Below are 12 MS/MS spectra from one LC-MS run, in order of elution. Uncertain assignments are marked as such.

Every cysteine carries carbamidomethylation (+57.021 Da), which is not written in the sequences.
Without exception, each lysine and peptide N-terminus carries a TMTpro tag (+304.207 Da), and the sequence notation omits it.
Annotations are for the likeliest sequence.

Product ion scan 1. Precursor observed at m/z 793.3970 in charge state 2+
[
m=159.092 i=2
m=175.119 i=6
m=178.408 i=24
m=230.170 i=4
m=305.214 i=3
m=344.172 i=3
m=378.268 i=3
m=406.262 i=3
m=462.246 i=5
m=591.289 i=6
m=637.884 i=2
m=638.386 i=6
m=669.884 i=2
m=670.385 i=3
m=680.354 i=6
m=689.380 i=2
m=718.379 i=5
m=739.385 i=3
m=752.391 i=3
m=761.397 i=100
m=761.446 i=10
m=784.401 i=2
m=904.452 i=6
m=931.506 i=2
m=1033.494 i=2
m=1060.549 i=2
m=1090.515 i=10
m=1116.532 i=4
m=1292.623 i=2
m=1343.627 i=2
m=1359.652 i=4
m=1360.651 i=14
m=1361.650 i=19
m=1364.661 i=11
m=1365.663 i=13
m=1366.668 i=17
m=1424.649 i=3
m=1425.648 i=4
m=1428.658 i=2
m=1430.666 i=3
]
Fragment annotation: 175.12: y1 +R | 462.25: y3 +TW | 591.29: y4 +E | 904.45: y7 +ALE | 1033.49: y8 +E | 406.26: b1 +T | 344.17: y2-NH3 | 1116.53: y9-CH4SO | 689.38: b4-CH4SO | 931.51: b6-CH4SO | 1060.55: b7-CH4SO | 378.27: a1 | 761.40: precursor-CH4SO++ | 159.09: imm. W | 305.21: cleaved tag
Peptide matches:
1. TM[+15.9949]EALEETWR, 90%
Calculated mass: 1584.7778 Da
Explained intensity: 46%
Residues whose order the peaks leave open: A4-E6, T8-W9

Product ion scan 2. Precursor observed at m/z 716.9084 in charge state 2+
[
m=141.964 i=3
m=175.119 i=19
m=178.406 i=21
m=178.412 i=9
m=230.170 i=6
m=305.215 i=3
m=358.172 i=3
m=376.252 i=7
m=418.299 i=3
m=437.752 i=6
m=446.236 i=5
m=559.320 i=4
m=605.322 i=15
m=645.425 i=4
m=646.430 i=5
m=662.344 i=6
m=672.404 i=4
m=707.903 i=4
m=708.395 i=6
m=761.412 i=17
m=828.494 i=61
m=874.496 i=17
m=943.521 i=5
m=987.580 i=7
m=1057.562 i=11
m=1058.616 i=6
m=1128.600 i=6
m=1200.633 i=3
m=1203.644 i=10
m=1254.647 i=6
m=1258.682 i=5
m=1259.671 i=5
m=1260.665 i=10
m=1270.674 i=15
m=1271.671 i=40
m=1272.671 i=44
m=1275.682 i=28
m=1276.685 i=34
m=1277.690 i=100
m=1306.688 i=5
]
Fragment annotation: 175.12: y1 +R | 446.24: y4 +AAE | 559.32: y5 +L | 672.40: y6 +L | 828.49: y8 +GV | 943.52: y9 +D | 1057.56: y10 +N | 376.25: b1 +A | 605.32: b3 +ND | 662.34: b4 +G | 761.41: b5 +V | 874.50: b6 +L | 987.58: b7 +L | 1058.62: b8 +A | 358.17: y3-NH3 | 707.90: precursor-H2O++ | 708.40: precursor-NH3++ | 305.22: cleaved tag
Peptide matches:
1. ANDGVLLAAER, 99%
Calculated mass: 1431.8006 Da
Explained intensity: 35%
Residues whose order the peaks leave open: A9-E10

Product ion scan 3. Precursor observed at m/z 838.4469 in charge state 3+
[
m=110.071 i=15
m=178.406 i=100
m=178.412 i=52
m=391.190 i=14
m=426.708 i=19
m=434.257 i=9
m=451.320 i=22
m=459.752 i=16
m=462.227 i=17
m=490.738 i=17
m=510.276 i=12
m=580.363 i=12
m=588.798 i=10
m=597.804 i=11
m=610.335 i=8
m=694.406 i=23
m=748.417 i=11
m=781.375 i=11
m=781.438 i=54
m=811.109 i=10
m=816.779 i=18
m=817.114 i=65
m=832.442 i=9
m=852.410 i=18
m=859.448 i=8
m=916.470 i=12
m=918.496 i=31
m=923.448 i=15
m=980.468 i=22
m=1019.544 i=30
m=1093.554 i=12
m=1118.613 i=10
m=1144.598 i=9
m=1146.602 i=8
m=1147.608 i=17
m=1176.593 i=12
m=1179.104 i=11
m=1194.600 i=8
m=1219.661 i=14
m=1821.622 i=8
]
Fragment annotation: 451.32: y1 +K | 580.36: y2 +E | 694.41: y3 +N | 781.44: y4 +S | 918.50: y5 +H | 459.75: y5++ | 1019.54: y6 +T | 510.28: y6++ | 1118.61: y7 +V | 1219.66: y8 +T | 610.34: y8++ | 434.26: b1 +E | 781.38: b4 +EM[+15.9949]A | 852.41: b5 +A | 923.45: b6 +A | 980.47: b7 +G | 1093.55: b8 +L | 1194.60: b9 +T | 859.45: b6-CH4SO | 916.47: b7-CH4SO | 1176.59: b9-H2O | 816.78: precursor-CH4SO+++ | 832.44: precursor-NH3+++ | 110.07: imm. H | 817.11: precursor-CH4SO+++ 13C
Peptide matches:
1. EEM[+15.9949]AAAGLTVTVTHSNEK at M+1, 99%
Calculated mass: 2511.3136 Da
Explained intensity: 60%
Residues whose order the peaks leave open: E2-A4

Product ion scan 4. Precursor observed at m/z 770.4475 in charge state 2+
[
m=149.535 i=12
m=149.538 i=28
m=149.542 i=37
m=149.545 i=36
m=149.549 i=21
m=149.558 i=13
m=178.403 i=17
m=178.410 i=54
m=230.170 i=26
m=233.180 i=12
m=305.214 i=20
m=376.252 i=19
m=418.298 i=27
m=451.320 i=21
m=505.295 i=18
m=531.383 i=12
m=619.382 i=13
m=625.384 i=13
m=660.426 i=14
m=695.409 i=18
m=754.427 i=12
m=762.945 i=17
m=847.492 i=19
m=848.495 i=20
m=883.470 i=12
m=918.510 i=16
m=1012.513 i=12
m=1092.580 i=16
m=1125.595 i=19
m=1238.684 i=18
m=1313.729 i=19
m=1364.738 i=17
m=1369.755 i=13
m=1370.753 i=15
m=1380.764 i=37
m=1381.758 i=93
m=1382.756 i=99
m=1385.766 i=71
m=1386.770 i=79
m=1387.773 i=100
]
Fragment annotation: none made
Peptide matches: none found

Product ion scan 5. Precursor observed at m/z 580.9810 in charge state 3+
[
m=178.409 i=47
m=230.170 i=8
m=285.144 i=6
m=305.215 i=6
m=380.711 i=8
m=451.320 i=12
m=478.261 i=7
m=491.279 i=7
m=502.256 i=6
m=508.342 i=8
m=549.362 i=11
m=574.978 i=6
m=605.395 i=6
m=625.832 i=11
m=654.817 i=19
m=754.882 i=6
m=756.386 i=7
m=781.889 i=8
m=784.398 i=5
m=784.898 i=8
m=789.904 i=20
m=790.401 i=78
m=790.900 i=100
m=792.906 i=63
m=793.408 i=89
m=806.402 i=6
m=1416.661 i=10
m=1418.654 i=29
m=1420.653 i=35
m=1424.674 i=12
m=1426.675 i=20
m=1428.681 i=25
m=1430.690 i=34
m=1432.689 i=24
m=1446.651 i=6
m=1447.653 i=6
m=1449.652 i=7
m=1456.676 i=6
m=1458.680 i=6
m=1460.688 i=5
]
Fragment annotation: 451.32: y1 +K | 508.34: y2 +G | 380.71: y4++ +TE[+21.9819] | 625.83: y8++ | 491.28: b2 +GE | 574.98: precursor-H2O+++ | 305.22: cleaved tag
Peptide matches:
1. GEFTIETEGK, carrying a sodium ion in place of a proton (+21.982 Da) at an undetermined site, 30%

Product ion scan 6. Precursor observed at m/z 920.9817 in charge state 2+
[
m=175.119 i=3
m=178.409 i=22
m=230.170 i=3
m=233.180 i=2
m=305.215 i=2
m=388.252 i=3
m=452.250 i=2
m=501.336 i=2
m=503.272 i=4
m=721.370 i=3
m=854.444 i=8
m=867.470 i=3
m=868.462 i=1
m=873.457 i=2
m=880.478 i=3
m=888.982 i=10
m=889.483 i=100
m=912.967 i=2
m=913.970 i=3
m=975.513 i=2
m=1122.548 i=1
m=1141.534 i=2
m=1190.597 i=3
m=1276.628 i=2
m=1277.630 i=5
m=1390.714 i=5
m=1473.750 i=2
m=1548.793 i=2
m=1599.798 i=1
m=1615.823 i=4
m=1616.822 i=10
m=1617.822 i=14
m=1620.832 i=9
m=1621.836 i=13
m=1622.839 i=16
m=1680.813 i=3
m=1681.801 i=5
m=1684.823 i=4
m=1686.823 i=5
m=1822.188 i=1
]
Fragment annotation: 175.12: y1 +R | 503.27: y4 +AWA | 873.46: y8 | 1276.63: y12 | 452.25: b1 +M[+15.9949] | 501.34: b2-CH4SO | 888.98: precursor-CH4SO++ | 305.22: cleaved tag
Peptide matches:
1. M[+15.9949]LSNTTAVAEAWAR, 90%
Calculated mass: 1839.9474 Da
Explained intensity: 9%
Residues whose order the peaks leave open: S3-T6, A7-E10, A11-A13

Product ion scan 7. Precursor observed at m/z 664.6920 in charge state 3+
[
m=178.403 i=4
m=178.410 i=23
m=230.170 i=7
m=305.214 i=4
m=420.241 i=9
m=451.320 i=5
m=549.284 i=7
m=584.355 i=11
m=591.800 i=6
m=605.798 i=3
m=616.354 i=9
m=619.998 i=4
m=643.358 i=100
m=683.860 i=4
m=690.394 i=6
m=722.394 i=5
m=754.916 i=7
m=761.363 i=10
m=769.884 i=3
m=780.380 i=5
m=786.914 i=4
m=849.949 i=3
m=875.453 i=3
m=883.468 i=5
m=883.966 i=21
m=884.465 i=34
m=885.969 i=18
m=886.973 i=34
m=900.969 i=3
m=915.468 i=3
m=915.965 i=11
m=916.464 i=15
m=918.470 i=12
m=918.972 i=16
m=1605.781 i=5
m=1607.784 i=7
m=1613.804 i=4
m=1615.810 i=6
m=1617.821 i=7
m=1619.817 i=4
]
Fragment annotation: none made
Peptide matches: unassigned

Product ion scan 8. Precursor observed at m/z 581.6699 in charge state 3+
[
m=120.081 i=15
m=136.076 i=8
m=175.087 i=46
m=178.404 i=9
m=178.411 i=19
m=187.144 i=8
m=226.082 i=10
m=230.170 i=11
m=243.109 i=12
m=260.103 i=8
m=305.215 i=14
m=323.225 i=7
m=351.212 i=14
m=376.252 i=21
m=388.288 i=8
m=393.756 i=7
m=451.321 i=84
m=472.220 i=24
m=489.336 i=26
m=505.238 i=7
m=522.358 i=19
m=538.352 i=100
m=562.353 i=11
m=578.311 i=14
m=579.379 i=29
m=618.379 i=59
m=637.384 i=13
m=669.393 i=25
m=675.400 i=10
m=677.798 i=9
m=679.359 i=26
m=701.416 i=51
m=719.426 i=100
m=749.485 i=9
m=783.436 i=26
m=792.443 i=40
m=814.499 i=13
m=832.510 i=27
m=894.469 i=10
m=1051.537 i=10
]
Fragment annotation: 451.32: y1 +K | 538.35: y2 +S | 669.39: y3 +M | 783.44: y4 +N | 376.25: b1 +A | 489.34: b2 +L | 618.38: b3 +E | 719.43: b4 +T | 832.51: b5 +I | 894.47: y5-NH3 | 701.42: b4-H2O | 814.50: b5-H2O | 243.11: internal QN | 305.22: cleaved tag
Peptide matches:
1. ALETIQNMSK, 99%
Calculated mass: 1741.9894 Da
Explained intensity: 59%
Residues whose order the peaks leave open: none

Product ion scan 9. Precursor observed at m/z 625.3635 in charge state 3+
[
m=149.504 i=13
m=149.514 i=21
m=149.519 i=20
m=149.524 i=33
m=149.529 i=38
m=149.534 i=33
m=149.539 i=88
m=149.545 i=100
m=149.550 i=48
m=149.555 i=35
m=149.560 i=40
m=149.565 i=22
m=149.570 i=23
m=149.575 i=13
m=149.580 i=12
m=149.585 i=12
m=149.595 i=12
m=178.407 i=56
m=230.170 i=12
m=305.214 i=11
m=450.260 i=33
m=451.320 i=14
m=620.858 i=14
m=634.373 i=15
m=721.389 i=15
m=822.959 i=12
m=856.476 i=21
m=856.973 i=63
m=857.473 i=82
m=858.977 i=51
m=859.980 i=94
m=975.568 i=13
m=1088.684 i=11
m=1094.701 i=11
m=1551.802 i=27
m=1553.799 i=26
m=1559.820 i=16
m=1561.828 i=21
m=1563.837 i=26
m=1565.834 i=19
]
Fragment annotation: none made
Peptide matches: unidentified

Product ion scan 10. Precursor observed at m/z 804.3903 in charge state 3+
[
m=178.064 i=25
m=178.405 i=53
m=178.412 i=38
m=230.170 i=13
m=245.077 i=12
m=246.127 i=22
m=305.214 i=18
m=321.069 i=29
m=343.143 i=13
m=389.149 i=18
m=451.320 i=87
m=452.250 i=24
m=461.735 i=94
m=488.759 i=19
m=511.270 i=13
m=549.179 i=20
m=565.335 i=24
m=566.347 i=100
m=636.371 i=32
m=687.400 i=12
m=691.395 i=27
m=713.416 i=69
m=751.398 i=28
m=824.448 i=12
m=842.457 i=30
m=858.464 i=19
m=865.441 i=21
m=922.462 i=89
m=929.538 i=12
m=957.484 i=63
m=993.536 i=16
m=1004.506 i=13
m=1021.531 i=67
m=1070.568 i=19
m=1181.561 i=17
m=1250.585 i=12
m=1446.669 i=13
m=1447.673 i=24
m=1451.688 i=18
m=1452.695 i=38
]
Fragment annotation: 451.32: y1 +K | 566.35: y2 +D | 713.42: y3 +F | 842.46: y4 +E | 957.48: y5 +D | 1070.57: y6 +I | 452.25: b1 +M[+15.9949] | 565.34: b2 +L | 636.37: b3 +A | 751.40: b4 +D | 865.44: b5 +N | 922.46: b6 +G | 1021.53: b7 +V | 1181.56: b8 +C | 824.45: y4-H2O | 687.40: b4-CH4SO | 858.46: b6-CH4SO | 1004.51: b7-NH3 | 993.54: a7 | 245.08: internal DE | 321.07: internal CC | 389.15: internal CID | 549.18: internal CCID | 305.21: cleaved tag
Peptide matches:
1. M[+15.9949]LADNGVCCIDEFDK, 99%
Calculated mass: 2410.1464 Da
Explained intensity: 66%
Residues whose order the peaks leave open: none

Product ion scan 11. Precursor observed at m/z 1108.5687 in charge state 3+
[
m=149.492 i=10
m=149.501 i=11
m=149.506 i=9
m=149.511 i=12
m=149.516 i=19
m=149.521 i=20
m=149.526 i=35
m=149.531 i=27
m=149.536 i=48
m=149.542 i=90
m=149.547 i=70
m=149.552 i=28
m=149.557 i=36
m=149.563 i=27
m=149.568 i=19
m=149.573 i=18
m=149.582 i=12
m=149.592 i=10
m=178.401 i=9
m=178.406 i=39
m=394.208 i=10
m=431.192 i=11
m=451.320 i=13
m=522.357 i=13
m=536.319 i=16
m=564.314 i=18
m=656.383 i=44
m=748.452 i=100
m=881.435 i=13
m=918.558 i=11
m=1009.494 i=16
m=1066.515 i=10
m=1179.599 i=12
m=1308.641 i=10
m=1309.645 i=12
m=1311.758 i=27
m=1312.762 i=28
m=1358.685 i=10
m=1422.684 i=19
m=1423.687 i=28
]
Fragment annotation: 451.32: y1 +K | 522.36: y2 +A | 748.45: y4 +PE | 918.56: y6 +GI | 1311.76: y10 | 656.38: y10++ | 881.44: b5 | 1009.49: b6 +Q | 1066.52: b7 +G | 1179.60: b8 +I | 1308.64: b9 +E | 1422.68: b10 +N | 1358.69: b10-CH4SO | 394.21: internal PPAQ | 431.19: internal PGFE | 564.31: internal PPAQGI | 1309.65: b9 13C | 1312.76: y10 13C | 1423.69: b10 13C
Peptide matches:
1. M[+15.9949]DSNIQGIENPGFEASPPAQGIPEAK at M+2, 85%
Calculated mass: 3320.6844 Da
Explained intensity: 42%
Residues whose order the peaks leave open: M1-I5, P11-S16, P17-Q20, G21-I22, P23-E24

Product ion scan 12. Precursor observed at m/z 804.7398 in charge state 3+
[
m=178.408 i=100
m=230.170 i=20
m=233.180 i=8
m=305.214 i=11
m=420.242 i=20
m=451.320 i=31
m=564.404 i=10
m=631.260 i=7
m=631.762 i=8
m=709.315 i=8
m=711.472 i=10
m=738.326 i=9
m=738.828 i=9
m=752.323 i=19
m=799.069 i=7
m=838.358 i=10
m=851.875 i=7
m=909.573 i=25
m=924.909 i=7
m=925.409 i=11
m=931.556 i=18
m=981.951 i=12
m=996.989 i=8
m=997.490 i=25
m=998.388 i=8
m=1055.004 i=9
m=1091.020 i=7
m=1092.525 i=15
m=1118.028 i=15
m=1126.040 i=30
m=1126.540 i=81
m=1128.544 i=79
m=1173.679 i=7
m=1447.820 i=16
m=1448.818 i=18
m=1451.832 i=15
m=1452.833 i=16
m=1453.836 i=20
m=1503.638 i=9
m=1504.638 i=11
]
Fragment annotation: 451.32: y1 +K | 564.40: y2 +I | 711.47: y3 +F | 909.57: y5 +PT | 1173.68: y7 +LE[+21.9819] | 996.99: y13++ | 420.24: b1 +D | 709.32: b3 +CE | 838.36: b4 +E | 998.39: b5 +C | 1503.64: b9 | 799.07: precursor-NH3+++ | 305.21: cleaved tag | 1504.64: b9 13C
Peptide matches:
1. DCEECIQLEPTFIK + a sodium ion in place of a proton (+21.982 Da) (site open), 90%

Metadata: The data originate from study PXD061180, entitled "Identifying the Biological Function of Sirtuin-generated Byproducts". This one is from Homo sapiens. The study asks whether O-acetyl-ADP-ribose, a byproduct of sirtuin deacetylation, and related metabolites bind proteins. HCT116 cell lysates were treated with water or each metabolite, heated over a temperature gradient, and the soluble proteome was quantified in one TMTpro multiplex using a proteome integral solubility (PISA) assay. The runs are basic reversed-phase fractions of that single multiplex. Sample details: strain: HCT116; material: cell lysate; extract: soluble fraction after 48-58 °C heat gradient; multiplexed treatments: water control, O-acetyl-ADP-ribose, ADP-ribose, nicotinamide, NAD, AMP (1 mM each). Proteolysis was carried out with trypsin. The mass spectrometer used was Orbitrap Fusion Lumos, with HCD as the fragmentation method.